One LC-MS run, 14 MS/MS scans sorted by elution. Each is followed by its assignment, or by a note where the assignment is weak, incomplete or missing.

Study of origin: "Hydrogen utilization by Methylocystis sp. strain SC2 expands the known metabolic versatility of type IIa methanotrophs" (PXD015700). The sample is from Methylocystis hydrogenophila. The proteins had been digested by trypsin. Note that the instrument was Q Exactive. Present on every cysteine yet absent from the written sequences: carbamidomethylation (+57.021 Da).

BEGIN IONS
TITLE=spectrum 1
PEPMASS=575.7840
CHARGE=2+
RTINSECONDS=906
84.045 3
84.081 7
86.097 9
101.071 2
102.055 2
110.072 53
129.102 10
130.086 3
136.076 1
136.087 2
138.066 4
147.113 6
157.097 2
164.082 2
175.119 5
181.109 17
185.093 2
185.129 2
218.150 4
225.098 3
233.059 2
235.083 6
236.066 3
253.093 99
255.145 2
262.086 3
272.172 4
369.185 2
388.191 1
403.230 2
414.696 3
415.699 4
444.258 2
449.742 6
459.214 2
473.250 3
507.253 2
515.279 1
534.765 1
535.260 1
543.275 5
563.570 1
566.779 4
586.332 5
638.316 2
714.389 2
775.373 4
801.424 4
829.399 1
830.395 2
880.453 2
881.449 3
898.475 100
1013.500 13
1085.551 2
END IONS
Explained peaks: 175.119 is y1, 272.172 is y2, 473.250 is y4, 586.332 is y5, 714.389 is y6, 801.424 is y7, 898.475 is y8, 449.742 is y8^2, 1013.500 is y9, 507.253 is y9^2, 253.093 is b2, 255.145 is y2-NH3, 369.185 is y3-NH3, 881.449 is y8-NH3, 235.083 is b2-H2O, 225.098 is a2, 566.779 is prec-H2O^2, 157.097 is int PS-CO, 185.093 is int PS, 84.045 is immonium Q-NH3, 86.097 is immonium L/I, 101.071 is immonium Q, 110.072 is immonium H
What it could be:
#1 HDPSQLSNPR - 99%
Chemical formula: C47H75N17O17
Intensity explained: 76%

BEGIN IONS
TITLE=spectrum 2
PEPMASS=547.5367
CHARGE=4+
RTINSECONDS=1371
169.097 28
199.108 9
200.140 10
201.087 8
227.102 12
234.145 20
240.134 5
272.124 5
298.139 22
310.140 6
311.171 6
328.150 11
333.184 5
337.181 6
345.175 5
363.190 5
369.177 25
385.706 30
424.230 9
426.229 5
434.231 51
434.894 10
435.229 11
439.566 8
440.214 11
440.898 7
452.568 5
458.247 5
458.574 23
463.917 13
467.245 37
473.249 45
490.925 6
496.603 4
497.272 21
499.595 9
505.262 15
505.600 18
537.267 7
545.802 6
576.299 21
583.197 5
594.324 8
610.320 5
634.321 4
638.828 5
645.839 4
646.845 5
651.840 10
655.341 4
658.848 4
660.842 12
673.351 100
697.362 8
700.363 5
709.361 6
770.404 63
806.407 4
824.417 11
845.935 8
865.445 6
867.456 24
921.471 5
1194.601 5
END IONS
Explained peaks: 1194.601 is y12, 845.935 is y17^2, 201.087 is b2, 272.124 is b3, 369.177 is b4, 497.272 is b5, 865.445 is b9, 545.802 is b11^2, 200.140 is y2-H2O, 594.324 is y6-H2O, 824.417 is y8-H2O, 240.134 is b5-H2O^2, 298.139 is int EAP, 310.140 is int ETP-H2O, 328.150 is int ETP
What it could be:
#1 AEAPKAEAPKPAP[Oxidation]AETPAEPAK - 25%
#2 AEAPKAEAPKP[Oxidation]APAETPAEPAK - 10%
The peaks do not settle the modification site.

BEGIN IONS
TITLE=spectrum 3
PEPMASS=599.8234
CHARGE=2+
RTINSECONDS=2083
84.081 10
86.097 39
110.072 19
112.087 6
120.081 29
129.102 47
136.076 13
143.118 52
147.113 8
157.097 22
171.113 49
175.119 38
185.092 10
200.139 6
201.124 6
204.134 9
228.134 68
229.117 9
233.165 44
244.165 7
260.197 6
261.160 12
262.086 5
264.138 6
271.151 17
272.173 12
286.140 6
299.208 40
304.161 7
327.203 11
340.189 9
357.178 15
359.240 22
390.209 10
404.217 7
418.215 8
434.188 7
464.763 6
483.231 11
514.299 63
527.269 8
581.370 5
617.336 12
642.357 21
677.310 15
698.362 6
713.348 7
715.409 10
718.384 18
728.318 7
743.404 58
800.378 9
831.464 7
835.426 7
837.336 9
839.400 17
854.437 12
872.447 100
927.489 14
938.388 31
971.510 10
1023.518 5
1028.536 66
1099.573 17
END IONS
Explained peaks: 175.119 is y1, 359.240 is y3, 715.409 is y7, 927.489 is y9, 271.151 is b3, 483.231 is b5, 839.400 is b9, 1023.518 is b11, 86.097 is immonium L/I, 112.087 is immonium R-NH3
What it could be:
#1 GGRPDLAGDALR isolated at M+1 - 35%

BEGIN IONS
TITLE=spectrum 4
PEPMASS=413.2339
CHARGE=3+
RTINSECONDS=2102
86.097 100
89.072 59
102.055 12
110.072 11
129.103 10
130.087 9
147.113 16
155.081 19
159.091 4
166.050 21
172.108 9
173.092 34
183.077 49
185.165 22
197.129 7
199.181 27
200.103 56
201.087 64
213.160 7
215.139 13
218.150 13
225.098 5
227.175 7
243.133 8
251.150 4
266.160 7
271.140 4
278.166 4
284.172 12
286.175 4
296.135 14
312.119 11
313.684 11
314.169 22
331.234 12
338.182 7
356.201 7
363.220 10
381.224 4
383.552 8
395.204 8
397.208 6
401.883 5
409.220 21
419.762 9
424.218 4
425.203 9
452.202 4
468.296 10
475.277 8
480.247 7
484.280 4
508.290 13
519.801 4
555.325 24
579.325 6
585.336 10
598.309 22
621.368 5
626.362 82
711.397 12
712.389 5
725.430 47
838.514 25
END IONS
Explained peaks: 147.113 is y1, 218.150 is y2, 331.234 is y3, 555.325 is y5, 278.166 is y5^2, 626.362 is y6, 313.684 is y6^2, 725.430 is y7, 363.220 is y7^2, 838.514 is y8, 419.762 is y8^2, 519.801 is y10^2, 200.103 is b2, 271.140 is b3, 129.103 is y1-H2O, 130.087 is y1-NH3, 475.277 is y9-H2O^2, 183.077 is b2-NH3, 172.108 is a2, 173.092 is int AE-CO, 185.165 is int LV-CO, 201.087 is int AE, 213.160 is int LV, 215.139 is int EL-CO, 225.098 is int AH[Oxidation], 243.133 is int EL, 296.135 is int AAH[Oxidation], 314.169 is int AEL, 338.182 is int AH[Oxidation]I, 395.204 is int VAAH[Oxidation], 409.220 is int AAH[Oxidation]I, 86.097 is immonium L/I, 102.055 is immonium E, 110.072 is immonium H
What it could be:
#1 AQAELVAAH[Oxidation]IAK - 50%

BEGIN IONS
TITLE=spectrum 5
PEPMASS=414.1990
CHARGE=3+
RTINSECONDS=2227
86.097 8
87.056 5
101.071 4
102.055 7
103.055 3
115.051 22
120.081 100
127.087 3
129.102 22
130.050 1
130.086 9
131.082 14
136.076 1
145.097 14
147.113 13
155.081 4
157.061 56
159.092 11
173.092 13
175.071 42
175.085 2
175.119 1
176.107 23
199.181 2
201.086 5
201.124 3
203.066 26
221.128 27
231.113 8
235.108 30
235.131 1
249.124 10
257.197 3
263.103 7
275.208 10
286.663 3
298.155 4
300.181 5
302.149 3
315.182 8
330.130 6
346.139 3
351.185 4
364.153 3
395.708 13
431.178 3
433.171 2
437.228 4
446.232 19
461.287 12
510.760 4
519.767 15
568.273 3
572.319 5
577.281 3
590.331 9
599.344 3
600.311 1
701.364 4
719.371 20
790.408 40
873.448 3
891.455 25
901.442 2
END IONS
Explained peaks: -
What it could be: unassigned

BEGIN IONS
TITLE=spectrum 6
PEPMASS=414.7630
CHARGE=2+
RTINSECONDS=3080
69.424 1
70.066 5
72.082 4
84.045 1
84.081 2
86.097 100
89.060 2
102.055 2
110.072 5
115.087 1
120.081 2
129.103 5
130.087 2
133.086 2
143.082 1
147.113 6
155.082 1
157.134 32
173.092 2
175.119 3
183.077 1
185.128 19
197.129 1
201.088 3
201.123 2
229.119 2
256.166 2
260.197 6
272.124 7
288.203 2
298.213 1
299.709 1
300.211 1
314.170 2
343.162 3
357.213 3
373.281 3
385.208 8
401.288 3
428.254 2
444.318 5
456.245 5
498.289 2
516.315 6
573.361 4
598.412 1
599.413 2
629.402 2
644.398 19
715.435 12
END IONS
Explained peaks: -
What it could be: none found

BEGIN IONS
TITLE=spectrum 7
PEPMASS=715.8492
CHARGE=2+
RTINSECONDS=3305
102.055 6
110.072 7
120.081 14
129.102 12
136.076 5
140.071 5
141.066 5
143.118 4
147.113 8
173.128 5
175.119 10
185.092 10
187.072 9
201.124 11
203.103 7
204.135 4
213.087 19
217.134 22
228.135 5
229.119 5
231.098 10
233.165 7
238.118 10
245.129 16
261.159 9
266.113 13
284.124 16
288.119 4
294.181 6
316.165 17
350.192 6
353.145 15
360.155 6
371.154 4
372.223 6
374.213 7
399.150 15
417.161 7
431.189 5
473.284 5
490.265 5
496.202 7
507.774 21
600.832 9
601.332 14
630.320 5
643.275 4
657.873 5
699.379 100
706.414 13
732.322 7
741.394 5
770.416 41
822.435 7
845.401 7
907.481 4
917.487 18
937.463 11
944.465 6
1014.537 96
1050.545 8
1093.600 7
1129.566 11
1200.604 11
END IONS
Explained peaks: -
What it could be: not identified

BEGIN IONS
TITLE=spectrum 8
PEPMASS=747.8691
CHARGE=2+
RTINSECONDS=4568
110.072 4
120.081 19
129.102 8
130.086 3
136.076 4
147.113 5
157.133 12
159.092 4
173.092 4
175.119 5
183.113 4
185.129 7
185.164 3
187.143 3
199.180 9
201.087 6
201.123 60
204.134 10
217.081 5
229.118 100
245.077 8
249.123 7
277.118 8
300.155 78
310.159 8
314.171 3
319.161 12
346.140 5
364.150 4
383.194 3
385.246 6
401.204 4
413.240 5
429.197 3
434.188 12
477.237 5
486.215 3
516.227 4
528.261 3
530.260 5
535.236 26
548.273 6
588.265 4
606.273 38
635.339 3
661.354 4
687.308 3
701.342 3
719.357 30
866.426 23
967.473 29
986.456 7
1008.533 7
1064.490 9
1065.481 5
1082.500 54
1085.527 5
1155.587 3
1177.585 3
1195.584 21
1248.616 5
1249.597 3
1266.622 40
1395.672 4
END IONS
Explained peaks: -
What it could be: unassigned

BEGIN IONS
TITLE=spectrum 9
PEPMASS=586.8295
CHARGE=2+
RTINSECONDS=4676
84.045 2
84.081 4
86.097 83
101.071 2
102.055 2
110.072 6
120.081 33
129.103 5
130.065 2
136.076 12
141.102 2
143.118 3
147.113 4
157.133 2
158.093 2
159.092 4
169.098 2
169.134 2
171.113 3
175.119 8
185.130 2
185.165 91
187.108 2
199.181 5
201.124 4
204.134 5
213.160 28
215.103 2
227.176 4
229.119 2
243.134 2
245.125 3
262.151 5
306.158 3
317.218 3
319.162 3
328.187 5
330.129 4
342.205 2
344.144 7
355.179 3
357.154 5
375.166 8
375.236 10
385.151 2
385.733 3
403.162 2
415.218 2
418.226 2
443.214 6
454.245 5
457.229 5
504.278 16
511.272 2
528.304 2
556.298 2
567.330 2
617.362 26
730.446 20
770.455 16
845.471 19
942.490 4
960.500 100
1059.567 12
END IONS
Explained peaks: 175.119 is y1, 262.151 is y2, 504.278 is y4, 617.362 is y5, 730.446 is y6, 845.471 is y7, 960.500 is y8, 1059.567 is y9, 213.160 is b2, 328.187 is b3, 443.214 is b4, 556.298 is b5, 158.093 is y1-NH3, 245.125 is y2-NH3, 942.490 is y8-H2O, 185.165 is a2, 415.218 is a4, 528.304 is a5, 169.098 is int VS-H2O, 187.108 is int VS, 199.181 is int LL-CO, 201.124 is int DL-CO, 215.103 is int VD, 227.176 is int LL, 229.119 is int DL, 243.134 is int E[Methyl]V, 330.129 is int VDD, 342.205 is int DLL, 344.144 is int DDL, 457.229 is int DDLL, 86.097 is immonium L/I
What it could be:
#1 LVDDLLE[Methyl]VSR - 45%
#2 IVDDLLE[Methyl]VSR - 5%
Mass alone cannot separate the I and L versions.

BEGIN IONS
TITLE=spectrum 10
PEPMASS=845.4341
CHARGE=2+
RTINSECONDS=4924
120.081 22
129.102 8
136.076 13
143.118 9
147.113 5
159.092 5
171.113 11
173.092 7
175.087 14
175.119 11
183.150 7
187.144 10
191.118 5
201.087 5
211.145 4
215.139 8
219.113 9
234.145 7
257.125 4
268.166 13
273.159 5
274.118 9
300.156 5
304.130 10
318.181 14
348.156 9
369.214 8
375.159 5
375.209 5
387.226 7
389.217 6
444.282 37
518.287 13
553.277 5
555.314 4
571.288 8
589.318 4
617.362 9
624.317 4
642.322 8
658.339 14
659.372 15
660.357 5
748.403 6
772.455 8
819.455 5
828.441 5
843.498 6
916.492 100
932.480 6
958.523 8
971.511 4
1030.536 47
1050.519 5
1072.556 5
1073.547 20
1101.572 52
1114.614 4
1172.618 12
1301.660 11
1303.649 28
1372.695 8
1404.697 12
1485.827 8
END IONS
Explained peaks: 175.119 is y1, 617.362 is y5, 748.403 is y6, 916.492 is y8, 1030.536 is y9, 1101.572 is y10, 1303.649 is y11, 1404.697 is y12, 173.092 is b2, 387.226 is b4, 268.166 is b3-H2O, 369.214 is b4-H2O, 571.288 is b5-H2O, 642.322 is b6-H2O, 187.144 is int TL-CO, 215.139 is int TL, 274.118 is int W[Oxidation]A, 304.130 is int TW[Oxidation], 159.092 is immonium W
What it could be:
#1 ATLTW[Oxidation]ANPAMVTLER - 75%

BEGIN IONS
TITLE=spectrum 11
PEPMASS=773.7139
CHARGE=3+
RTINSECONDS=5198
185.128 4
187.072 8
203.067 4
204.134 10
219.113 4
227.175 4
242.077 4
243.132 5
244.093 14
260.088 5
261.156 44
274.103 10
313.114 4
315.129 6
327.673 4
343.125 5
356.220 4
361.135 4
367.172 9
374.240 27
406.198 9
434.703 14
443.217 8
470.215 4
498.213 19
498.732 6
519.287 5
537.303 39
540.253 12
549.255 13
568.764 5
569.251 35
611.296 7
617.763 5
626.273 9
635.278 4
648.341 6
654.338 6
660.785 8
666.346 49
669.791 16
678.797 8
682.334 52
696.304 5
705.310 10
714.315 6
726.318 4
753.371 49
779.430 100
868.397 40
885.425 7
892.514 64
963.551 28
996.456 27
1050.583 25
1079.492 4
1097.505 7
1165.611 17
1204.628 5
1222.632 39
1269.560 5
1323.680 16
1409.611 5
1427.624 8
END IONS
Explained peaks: -
What it could be: unidentified

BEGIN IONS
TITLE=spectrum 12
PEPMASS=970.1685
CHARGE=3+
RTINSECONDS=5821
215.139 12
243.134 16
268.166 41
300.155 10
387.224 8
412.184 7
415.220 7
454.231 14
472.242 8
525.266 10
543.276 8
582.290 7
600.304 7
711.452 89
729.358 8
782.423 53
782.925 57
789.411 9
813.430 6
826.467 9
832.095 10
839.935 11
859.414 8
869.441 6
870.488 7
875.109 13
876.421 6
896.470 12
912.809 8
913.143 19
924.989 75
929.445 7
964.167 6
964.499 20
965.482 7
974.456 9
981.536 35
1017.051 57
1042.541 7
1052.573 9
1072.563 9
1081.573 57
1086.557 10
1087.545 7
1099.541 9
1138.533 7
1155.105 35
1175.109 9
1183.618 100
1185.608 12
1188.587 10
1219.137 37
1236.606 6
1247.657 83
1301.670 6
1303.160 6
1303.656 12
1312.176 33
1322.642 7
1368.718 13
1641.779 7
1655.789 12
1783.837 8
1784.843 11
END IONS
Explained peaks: 711.452 is y7, 826.467 is y8, 1052.573 is y10, 782.423 is y14^2, 839.935 is y15^2, 896.470 is y16^2, 924.989 is y17^2, 981.536 is y18^2, 1017.051 is y19^2, 1081.573 is y20^2, 1155.105 is y21^2, 1183.618 is y22^2, 1219.137 is y23^2, 1247.657 is y24^2, 1312.176 is y25^2, 875.109 is y25^3, 1368.718 is y26^2, 912.809 is y26^3, 415.220 is b4, 472.242 is b5, 543.276 is b6, 600.304 is b7, 876.421 is b9, 1099.541 is b21^2, 1072.563 is y20-H2O^2, 1175.109 is y22-NH3^2, 1303.160 is y25-H2O^2, 1303.656 is y25-NH3^2, 268.166 is b3-H2O, 454.231 is b5-H2O, 525.266 is b6-H2O, 582.290 is b7-H2O, 729.358 is b8-H2O, 929.445 is b10-H2O, 387.224 is a4, 964.167 is prec-H2O^3, 964.499 is prec-NH3^3, 215.139 is int TL, 243.134 is int LE, 300.155 is int LEG, 782.925 is y14^2 13C, 913.143 is y26^3 13C
What it could be:
#1 ATLEGAGFEAIGLDHFARPEDPLAVAAR[Methyl] - 75%

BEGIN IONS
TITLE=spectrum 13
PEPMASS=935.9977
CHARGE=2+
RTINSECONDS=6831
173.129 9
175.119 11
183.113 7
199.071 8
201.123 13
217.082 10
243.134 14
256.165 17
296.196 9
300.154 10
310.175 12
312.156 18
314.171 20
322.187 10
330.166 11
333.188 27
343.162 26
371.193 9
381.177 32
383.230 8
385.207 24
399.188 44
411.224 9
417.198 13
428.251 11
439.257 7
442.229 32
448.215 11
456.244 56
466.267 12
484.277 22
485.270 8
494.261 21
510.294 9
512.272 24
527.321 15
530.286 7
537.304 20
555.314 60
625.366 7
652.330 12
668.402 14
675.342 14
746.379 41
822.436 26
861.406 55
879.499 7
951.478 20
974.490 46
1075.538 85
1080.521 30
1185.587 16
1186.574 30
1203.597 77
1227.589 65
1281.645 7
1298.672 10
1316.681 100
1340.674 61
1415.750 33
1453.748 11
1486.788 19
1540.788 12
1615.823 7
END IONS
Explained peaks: -
What it could be: no reliable match

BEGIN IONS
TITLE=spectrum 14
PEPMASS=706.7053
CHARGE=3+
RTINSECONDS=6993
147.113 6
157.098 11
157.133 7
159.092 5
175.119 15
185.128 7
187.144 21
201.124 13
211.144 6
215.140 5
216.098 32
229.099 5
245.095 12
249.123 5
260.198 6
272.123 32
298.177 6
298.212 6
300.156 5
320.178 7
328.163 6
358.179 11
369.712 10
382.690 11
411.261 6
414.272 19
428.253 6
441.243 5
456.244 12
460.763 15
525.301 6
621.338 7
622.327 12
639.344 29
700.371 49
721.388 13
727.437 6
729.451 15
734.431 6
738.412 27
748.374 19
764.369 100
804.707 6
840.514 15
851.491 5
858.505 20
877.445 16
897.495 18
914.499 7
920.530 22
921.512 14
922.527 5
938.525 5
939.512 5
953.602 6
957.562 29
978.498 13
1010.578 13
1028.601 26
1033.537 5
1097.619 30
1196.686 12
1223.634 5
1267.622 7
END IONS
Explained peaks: 147.113 is y1, 764.369 is y6, 382.690 is y6^2, 877.445 is y7, 978.498 is y8, 1267.622 is y11, 298.177 is b3, 411.261 is b4, 525.301 is b5, 639.344 is b6, 738.412 is b7, 851.491 is b8, 938.525 is b9, 700.371 is y6-CH4SO, 914.499 is y8-CH4SO, 621.338 is b6-H2O, 622.327 is b6-NH3, 721.388 is b7-NH3, 920.530 is b9-H2O, 921.512 is b9-NH3, 1223.634 is b12-H2O, 328.163 is int NNV, 428.253 is int TVIN, 441.243 is int VINN
What it could be:
#1 PTVINNVLSMATIPMIM[Oxidation]EK - 65%
#2 PTVINNVLSMATIPM[Oxidation]IMEK - 30%
#3 PTVINNVLSMATIP[Oxidation]MIMEK - 5%
The peaks do not settle the modification site.